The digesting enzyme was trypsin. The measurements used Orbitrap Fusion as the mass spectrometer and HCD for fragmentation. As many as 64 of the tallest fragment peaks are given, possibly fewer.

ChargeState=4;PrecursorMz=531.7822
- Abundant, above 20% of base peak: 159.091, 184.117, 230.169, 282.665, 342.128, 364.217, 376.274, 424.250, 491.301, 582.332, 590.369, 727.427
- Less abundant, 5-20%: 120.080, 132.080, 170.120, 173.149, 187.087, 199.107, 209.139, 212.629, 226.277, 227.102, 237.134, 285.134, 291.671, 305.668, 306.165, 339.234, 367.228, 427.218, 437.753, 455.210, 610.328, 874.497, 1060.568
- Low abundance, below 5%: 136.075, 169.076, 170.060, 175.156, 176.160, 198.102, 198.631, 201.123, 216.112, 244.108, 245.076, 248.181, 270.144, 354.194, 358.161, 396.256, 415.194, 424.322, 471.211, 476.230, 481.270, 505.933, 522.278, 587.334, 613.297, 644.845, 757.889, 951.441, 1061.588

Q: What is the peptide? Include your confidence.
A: [TMT6plex]-HGWPEDIWFHVDK[TMT6plex] (prob. 99%)

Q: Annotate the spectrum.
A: 120.080 = Imm-F; 159.091 = Imm-W; 184.117 = b1++; 199.107 = internal PE-CO; 209.139 = internal HV-CO; 212.629 = b2++; 216.112 = internal GW-CO; 227.102 = internal PE; 230.169 = whole tag; 237.134 = internal HV; 244.108 = internal GW; 245.076 = internal ED; 285.134 = internal FH; 305.668 = b3++; 339.234 = a1; 342.128 = internal PED; 354.194 = b4++; 358.161 = internal EDI; 364.217 = y4++; 367.228 = b1; 376.274 = y1; 396.256 = a2; 415.194 = internal DIW; 424.250 = b2; 437.753 = y5++; 455.210 = internal PEDI; 471.211 = internal WFH; 476.230 = b6++; 491.301 = y2; 522.278 = y6-NH3++; 582.332 = a3; 587.334 = y7++; 590.369 = y3; 610.328 = b3; 644.845 = y8++; 727.427 = y4; 757.889 = y10++; 874.497 = y5; 951.441 = b6; 1060.568 = y6

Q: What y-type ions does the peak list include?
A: y1, y2, y3, y4, y5, y6, y7, y8 and y10.